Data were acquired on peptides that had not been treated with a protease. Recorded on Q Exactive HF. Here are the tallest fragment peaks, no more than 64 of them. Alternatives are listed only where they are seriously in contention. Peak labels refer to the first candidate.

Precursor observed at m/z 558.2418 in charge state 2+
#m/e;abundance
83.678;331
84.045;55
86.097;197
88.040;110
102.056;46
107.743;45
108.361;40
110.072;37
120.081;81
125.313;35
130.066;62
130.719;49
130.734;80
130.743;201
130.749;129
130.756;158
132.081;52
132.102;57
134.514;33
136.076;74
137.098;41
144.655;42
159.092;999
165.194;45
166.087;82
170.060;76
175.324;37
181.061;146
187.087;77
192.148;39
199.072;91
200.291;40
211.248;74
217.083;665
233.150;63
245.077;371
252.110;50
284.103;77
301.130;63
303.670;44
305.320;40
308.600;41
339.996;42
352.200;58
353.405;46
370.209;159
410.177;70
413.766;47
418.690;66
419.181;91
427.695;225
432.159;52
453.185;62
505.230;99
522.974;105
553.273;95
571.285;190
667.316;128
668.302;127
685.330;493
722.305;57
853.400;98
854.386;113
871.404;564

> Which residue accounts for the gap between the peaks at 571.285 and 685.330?
Gap of 114.045 observed, consistent with residue mass 114.043 for asparagine (N).

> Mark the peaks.
* 132.102 = y(1)
* 233.150 = y(2)
* 370.209 = y(3)
* 571.285 = y(5)
* 685.330 = y(6)
* 871.404 = y(7)
* 245.077 = b(2)
* 352.200 = y(3)-H2O
* 553.273 = y(5)-H2O
* 667.316 = y(6)-H2O
* 668.302 = y(6)-NH3
* 853.400 = y(7)-H2O
* 854.386 = y(7)-NH3
* 427.695 = y(7)-NH3 2+
* 88.040 = a(1)
* 217.083 = a(2)
* 252.110 = internal NH
* 301.130 = internal WN
* 453.185 = internal NSNH
* 84.045 = imm. E-H2O
* 86.097 = imm. L/I
* 102.056 = imm. E
* 110.072 = imm. H
* 159.092 = imm. W

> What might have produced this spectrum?
DEWNSNHTI
P(correct): 0.99

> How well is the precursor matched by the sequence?
Error in ppm: +1.0 (calculated m/z 558.2413).

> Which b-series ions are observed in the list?
b2.

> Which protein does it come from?
T-cell surface protein tactile (CD96, P40200), residues 143 to 151.

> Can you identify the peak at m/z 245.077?
The signal at m/z 245.077 corresponds to b(2), namely the first 2 residues (DE), charge 1+.